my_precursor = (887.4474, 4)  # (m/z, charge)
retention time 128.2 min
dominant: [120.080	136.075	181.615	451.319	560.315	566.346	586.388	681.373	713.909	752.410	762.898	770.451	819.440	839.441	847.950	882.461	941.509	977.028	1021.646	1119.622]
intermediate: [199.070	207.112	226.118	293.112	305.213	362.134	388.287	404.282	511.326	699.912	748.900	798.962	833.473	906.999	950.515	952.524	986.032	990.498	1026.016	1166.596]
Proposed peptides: {"[+304.2071]-VLS[+79.9663]PLRS[+79.9663]PPLIGSESAYESFLSADDK[+304.2071]": "very high"}
Monoisotopic mass: 3545.7593 Da
Explained intensity: 78%
Backbone bonds with an ion: 10 of 25
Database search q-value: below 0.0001
Order taken from the database: L2-L10, S13-F20
Peak labels:
mz,ion
451.319,y1
566.346,y2
681.373,y3
752.410,y4
839.441,y5
952.524,y6
404.282,b1
762.898,b10^2
819.440,b11^2
847.950,b12^2
586.388,b3-H3PO4
1119.622,b7-H3PO4
560.315,b7-H3PO4^2
713.909,b10-H3PO4^2
770.451,b11-H3PO4^2
798.962,b12-H3PO4^2
882.461,b13-H2O^2
906.999,b14-H3PO4^2
950.515,b15-H3PO4^2
990.498,b15-H2O^2
986.032,b16-H3PO4^2
1026.016,b16-H2O^2
293.112,internal YE
120.080,immonium F
136.075,immonium Y
305.213,cleaved tag

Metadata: Derived from Homo sapiens. The study asks how inhibition of Aurora kinase B with barasertib changes protein phosphorylation in wild-type and Cdh1 mutant RPE1 cells. Conditions were multiplexed with TMT16 labelling, and phosphopeptides were enriched and analysed; both runs hold the pooled labelled mix. Sample conditions: strain: RPE1; material: cells; tmt mix: wild type and Cdh1 mutant, barasertib and untreated. The digesting enzyme was trypsin. Instrument used: Orbitrap Eclipse. Fragmentation used: HCD.